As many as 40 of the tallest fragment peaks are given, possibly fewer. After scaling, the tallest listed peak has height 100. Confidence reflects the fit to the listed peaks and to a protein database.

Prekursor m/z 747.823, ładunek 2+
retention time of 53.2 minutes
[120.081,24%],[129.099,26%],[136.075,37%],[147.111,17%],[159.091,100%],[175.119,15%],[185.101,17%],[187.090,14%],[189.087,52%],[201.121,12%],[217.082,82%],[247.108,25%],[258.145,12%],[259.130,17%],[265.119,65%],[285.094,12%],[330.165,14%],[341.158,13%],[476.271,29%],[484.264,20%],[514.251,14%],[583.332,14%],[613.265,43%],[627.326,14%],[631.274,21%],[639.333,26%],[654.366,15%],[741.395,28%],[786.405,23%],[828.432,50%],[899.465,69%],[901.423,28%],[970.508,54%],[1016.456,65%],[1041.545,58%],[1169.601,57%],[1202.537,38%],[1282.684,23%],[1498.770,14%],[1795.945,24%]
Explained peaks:
| m/z | ion |
|---|---|
| 120.081 | Imm-F |
| 136.075 | Imm-Y |
| 147.111 | y1 |
| 159.091 | Imm-W |
| 258.145 | y2-H2O |
| 259.130 | y2-NH3 |
| 265.119 | a2 |
| 330.165 | internal-SLE |
| 476.271 | y4 |
| 639.333 | y5 |
| 786.405 | y6 |
| 901.423 | y7 |
| 1016.456 | y8 |
| 1202.537 | y9 |
Assignment: EYWDDFYSLEK (prob. 0.99)
Mods: none
Explained intensity: 39%
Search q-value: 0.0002
Neutral mass: 1493.631 Da
Residues whose order the peaks leave open: E1-Y2, S8-E10

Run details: The proteins were cleaved with trypsin.